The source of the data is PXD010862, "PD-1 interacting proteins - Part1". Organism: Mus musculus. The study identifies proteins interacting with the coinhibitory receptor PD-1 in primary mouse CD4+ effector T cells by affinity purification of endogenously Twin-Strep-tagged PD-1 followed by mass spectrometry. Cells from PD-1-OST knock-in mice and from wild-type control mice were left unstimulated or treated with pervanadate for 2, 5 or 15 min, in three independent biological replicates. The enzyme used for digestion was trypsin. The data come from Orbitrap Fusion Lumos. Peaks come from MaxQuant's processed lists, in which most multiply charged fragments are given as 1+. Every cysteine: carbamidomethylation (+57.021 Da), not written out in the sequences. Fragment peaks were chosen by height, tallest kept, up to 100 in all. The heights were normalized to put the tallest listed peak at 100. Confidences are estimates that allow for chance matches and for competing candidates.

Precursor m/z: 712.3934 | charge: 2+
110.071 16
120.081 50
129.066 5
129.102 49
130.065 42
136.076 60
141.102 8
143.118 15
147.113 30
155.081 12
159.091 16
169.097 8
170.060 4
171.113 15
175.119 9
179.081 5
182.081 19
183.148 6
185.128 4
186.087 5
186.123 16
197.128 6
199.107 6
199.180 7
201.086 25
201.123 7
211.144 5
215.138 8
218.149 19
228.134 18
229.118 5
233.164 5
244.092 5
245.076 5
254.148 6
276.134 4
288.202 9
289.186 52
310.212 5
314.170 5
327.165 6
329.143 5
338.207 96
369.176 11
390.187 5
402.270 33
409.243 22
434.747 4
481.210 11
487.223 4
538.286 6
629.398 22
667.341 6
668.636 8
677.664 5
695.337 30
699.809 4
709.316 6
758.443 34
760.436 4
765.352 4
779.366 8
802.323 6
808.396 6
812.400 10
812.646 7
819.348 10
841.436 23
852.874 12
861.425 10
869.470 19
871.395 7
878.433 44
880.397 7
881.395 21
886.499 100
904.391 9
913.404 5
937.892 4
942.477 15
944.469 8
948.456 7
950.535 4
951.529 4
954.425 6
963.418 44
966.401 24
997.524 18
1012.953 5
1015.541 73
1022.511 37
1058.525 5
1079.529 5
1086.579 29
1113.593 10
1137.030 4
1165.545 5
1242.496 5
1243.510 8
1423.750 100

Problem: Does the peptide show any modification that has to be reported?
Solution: Yes. Mods: cyclisation to pyroglutamate on the N-terminus.

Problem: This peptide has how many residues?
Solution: Peptide length = 13 residues.

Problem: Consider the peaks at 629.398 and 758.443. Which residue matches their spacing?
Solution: The observed gap, 129.045, agrees with the residue mass of glutamate (E), 129.043.

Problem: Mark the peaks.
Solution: [(147.113, "y1 +K"), (218.149, "y2 +A"), (289.186, "y3 +A"), (402.270, "y4 +I"), (629.398, "y6 +NI"), (758.443, "y7 +E"), (886.499, "y8 +Q"), (1015.541, "y9 +E"), (1086.579, "y10 +A"), (338.207, "b3 +(pyro)-QLL"), (409.243, "b4 +A"), (538.286, "b5 +E"), (1022.511, "b9"), (129.102, "y1-H2O"), (201.123, "y2-NH3"), (869.470, "y8-NH3"), (434.747, "y8-H2O++"), (997.524, "y9-H2O"), (197.128, "a2"), (310.212, "a3"), (314.170, "internal LAE"), (329.143, "internal AEQ")]

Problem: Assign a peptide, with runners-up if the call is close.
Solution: (pyro)-QLLAEQENIIAAK
Match probability: 0.99

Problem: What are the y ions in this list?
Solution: y1, y2, y3, y4, y6, y7, y8, y9 and y10.

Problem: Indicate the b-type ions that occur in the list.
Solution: b3, b4, b5 and b9.

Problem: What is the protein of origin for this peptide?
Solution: Guanylate-binding protein 2 (Gbp2, Q9Z0E6), residues 539 to 551.

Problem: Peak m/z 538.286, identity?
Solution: The ion at m/z 538.286 is b5, corresponding to the first 5 residues (QLLAE), charge 1+.